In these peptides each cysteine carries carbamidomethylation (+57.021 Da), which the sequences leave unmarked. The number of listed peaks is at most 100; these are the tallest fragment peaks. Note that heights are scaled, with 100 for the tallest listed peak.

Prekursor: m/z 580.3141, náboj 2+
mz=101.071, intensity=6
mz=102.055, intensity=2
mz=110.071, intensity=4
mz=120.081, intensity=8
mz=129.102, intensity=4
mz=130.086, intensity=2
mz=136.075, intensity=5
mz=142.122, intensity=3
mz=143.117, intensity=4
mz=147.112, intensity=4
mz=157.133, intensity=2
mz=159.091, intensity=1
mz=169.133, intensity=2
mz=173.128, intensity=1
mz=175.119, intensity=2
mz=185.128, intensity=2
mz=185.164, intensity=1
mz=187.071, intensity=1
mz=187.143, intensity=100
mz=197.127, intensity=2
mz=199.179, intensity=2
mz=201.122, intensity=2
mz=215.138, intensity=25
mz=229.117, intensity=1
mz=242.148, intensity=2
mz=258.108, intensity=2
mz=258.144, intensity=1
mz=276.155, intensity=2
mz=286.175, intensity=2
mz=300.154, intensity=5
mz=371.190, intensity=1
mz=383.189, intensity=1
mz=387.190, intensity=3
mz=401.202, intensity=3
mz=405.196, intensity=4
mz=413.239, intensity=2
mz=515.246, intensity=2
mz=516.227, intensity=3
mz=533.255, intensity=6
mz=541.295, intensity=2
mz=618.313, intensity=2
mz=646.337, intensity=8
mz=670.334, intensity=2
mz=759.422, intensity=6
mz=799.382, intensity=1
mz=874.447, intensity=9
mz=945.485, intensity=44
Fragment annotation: 187.14 is a2+, 945.49 is y8+, 215.14 is b2+, 874.45 is y7+, 646.34 is y5+, 759.42 is y6+, 101.07 is immonium Q, 533.26 is y4+, 300.15 is internal IAD, 129.10 is y1-H2O+, 147.11 is y1+, 405.20 is y3+, 401.20 is b4+, 387.19 is y3-H2O+, 516.23 is y4-NH3+, 157.13 is internal IA-CO, 242.15 is internal LQ, 413.24 is internal IADI, 130.09 is y1-NH3+, 276.16 is y2+, 286.18 is b3+, 201.12 is internal DI-CO, 197.13 is b2-H2O+, 185.13 is internal IA, 515.25 is y4-H2O+, 258.11 is internal QE, 102.06 is immonium E, 383.19 is b4-H2O+, 258.14 is y2-H2O+, 371.19 is internal LQE, 229.12 is internal DI, 187.07 is internal AD
Rank 1: TIADILQEEK
ID confidence: 0.99
Elemental formula: C50H86N12O19
Share of listed intensity explained: 87%
Bond coverage: 8 of 9
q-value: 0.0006
Protein's organism: Homo sapiens
Measured neutral mass: 1158.614 Da
Cleavage: one end was not made by the enzyme
Residues whose order the peaks leave open: T1-I2

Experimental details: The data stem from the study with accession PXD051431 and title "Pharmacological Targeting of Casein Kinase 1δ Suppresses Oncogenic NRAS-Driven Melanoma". This one is from Homo sapiens. The study asks how oncogenic NRAS Q61 mutants are stabilised in melanoma and identifies CK1δ and the deubiquitinase USP46 as regulators. Tandem affinity purification coupled to mass spectrometry was used to find interactors of FLAG-S-tagged NRAS Q61R and USP46, compared with an empty vector control, in melanoma cells. Conditions of this sample: material: cells; treatment: bait: FLAG-S-USP46; extract: tandem affinity purification (anti-FLAG then S-protein). The protease used was trypsin. The instrument was Q Exactive, and the fragmentation method was HCD.